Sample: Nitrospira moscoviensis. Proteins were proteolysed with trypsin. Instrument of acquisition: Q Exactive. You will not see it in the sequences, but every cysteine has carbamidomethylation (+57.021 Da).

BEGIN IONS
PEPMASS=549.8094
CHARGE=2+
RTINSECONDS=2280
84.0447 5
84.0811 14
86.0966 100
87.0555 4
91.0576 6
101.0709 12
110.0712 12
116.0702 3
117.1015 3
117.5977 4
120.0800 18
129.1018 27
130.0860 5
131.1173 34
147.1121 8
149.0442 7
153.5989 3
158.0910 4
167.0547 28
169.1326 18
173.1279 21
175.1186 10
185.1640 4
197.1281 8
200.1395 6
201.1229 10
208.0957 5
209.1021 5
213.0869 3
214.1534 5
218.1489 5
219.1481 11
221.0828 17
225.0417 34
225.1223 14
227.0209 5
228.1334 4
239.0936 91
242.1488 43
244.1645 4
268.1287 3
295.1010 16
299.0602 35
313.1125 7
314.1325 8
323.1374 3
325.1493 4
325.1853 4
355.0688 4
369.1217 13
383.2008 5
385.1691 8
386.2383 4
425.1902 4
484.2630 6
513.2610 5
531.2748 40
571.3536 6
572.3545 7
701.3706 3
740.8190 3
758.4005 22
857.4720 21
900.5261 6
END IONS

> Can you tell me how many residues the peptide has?
The peptide has 11 residues.

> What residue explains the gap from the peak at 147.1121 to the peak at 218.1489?
gap=71.0368; residue=alanine (A); residue mass=71.0371

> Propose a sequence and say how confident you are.
LQVGGLPSEAK (99%)

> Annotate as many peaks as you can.
84.0447 immonium E-H2O, 84.0811 immonium K-NH3, 86.0966 immonium L/I, 101.0709 immonium Q, 129.1018 y1-H2O, 130.0860 y1-NH3, 147.1121 y1, 200.1395 y2-H2O, 201.1229 y2-NH3, 214.1534 a2, 218.1489 y2, 225.1223 b2-NH3, 228.1334 internal-GGL, 242.1488 b2, 314.1325 internal-PSE, 325.1853 internal-GGLP, 385.1691 internal-PSEA, 484.2630 y10-H2O²⁺, 513.2610 y5-H2O, 531.2748 y5, 758.4005 y8, 857.4720 y9

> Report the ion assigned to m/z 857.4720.
m/z 857.4720 represents y9, namely the last 9 residues (VGGLPSEAK), charge 1+.

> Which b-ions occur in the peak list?
b2.